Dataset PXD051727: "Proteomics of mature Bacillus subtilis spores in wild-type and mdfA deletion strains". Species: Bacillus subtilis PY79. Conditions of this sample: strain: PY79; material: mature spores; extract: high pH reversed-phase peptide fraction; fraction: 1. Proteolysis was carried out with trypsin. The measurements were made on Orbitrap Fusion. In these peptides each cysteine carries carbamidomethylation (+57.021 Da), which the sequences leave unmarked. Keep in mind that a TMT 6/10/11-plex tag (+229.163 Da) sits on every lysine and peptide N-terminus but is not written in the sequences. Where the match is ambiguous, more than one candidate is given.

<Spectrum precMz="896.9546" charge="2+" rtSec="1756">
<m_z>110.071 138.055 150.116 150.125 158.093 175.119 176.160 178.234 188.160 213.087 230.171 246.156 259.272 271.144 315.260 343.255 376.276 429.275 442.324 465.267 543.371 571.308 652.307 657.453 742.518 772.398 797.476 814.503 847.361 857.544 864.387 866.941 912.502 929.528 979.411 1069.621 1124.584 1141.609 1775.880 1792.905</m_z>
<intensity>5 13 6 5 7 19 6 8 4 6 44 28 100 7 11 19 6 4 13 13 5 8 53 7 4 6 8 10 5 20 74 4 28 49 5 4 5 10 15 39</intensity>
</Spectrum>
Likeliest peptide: IVTRDDPDYNEAR (99%)
Calculated mass: 1791.8954 Da
Error: -0.4 ppm
Share of listed intensity explained: 67%
Backbone bonds with an ion: 8 of 12
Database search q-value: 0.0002
Precursor neutral mass: 1791.895 Da
Identified fragments:
158.09,y_1-NH3
175.12,y_1
213.09,DP internal
230.17,tag ion
246.16,y_2
315.26,a_1
343.26,b_1
442.32,b_2
465.27,b_6(2+)
543.37,b_3
571.31,b_8(2+)
652.31,y_5
797.48,b_5-NH3
814.50,b_5
847.36,y_7-NH3
864.39,y_7
912.50,b_6-NH3
929.53,b_6
979.41,y_8
1124.58,b_8-NH3
1141.61,b_8
1792.91,p